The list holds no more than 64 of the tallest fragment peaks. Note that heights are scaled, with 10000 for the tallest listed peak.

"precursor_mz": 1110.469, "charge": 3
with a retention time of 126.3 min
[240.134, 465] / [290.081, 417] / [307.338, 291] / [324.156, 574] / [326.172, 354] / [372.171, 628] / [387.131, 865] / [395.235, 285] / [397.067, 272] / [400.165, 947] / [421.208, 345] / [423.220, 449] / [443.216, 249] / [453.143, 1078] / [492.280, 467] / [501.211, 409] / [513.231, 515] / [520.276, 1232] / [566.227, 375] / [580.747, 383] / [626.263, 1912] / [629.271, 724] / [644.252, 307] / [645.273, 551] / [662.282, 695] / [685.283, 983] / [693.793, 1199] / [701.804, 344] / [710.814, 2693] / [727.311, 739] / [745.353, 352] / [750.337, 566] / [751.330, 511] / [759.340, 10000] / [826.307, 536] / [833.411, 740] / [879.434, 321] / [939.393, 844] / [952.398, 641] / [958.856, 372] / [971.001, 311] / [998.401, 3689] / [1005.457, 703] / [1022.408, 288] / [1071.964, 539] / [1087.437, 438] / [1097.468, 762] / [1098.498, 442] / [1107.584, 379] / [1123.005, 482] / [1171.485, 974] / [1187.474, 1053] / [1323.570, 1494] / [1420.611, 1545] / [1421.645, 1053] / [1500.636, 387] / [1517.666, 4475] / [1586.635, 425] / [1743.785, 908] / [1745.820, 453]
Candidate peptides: {"C(+57.02)EYLMELM(+15.99)TPAAC(+57.02)PEPPPEVPTDGDHDEL": 0.99}
PTMs: carbamidomethylation on C1, oxidation on M8 and carbamidomethylation on C13
Elemental formula: C141H213N33O52S4
Calculated mass: 3328.3920 Da
Intensity explained: 74%
Cleavages seen: 15 of 28
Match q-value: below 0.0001
Precursor neutral mass: 3328.385 Da
Residues the ladder does not order: C1-E2, M5-E6, M8-T9, P10-A12, P14-E15, P18-E19, P21-D23, G24-D25, H26-L29
Fragment assignments: int. PAA = 240.134, b2 = 290.081, int. PEP = 324.156, int. PEV = 326.172, int. C(+57.02)PE = 387.131, int. PAAC(+57.02) = 400.165, int. PEPP = 421.208, int. PPEV = 423.220, b3 = 453.143, y4 = 513.231, int. PPPEV = 520.276, b4 = 566.227, int. PAAC(+57.02)PE = 626.263, y12 2+ = 662.282, y6 = 685.283, y13-H2O 2+ = 701.804, y13 2+ = 710.814, y14-H2O 2+ = 750.337, y14 2+ = 759.340, b6 = 826.307, b7 = 939.393, y17 2+ = 952.398, y9 = 998.401, y20 2+ = 1071.964, y10 = 1097.468, b9 = 1187.474, y12 = 1323.570, y13 = 1420.611, y14 = 1517.666, b13 = 1586.635, y16 = 1743.785

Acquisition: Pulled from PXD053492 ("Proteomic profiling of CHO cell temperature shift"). Organism(s): Cricetulus griseus. Conditions of this sample: strain: CHO-K1 (monoclonal antibody producing); material: cells; medium: SFM-II; treatment: 37 °C (no shift). Proteolytic enzyme: trypsin. Instrument and fragmentation method: Orbitrap Eclipse, HCD.